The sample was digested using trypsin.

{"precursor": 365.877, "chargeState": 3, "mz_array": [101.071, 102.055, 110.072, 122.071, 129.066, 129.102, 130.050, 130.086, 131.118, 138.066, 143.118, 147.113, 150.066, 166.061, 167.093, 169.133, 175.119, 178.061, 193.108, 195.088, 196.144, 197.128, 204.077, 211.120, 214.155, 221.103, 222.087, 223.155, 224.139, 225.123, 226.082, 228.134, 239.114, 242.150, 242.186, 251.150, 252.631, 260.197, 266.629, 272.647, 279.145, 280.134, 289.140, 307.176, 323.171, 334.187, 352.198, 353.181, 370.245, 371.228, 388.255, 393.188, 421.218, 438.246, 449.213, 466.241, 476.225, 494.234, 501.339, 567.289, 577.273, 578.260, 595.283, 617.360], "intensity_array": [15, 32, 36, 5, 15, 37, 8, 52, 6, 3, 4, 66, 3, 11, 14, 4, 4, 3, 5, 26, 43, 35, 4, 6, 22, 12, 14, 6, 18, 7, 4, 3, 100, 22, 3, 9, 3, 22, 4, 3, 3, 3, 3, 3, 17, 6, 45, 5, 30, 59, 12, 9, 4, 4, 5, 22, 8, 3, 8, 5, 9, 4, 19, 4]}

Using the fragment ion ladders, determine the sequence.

Precursor (3+) at m/z 365.877: neutral mass 1094.609 Da.

Series: y; read from: C-terminus; start: water plus a proton (19.018):
y1 147.113: +128.095 = K
y2 260.197: +113.084 = L/I
y3 388.255: +128.058 = Q
y4 501.339: +113.084 = L/I
Beyond the last y ion, up to the whole peptide (MH+): 594.28 = an unread stretch

b-ion ladder, read starting at the N-terminus, from a single proton (1.007):
b2 239.114: +238.107 = a gap, perhaps H + T
b3 352.198: +113.084 = L/I
b4 466.241: +114.043 = N
b5 595.283: +129.042 = E

So far the sequence reads {238.107}LNELQLK, with masses in place of the unread parts. Mass does not tell L from I, so L stands for either.

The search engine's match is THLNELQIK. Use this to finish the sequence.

TH accounts for the 238.107 gap (calc. 238.107).
Its calculated mass is 1094.608 Da, and the precursor gives 1094.609.

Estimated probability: 0.99
Interpreted peaks:
Imm-Q 101.071
Imm-E 102.055
Imm-H 110.072
y1-18 129.102
y1-17 130.086
y1 147.113
a2 211.120
LQ-28 internal 214.155
b2-18 221.103
HL-28 internal 223.155
LN internal 228.134
b2 239.114
LQ internal 242.150
y2-18 242.186
HL internal 251.150
y2 260.197
b5-18^2+ 289.140
b3-18 334.187
b3 352.198
y3-18 370.245
y3-17 371.228
y3 388.255
a4 438.246
b4-17 449.213
b4 466.241
HLNE internal 494.234
y4 501.339
a5 567.289
b5-18 577.273
b5-17 578.260
b5 595.283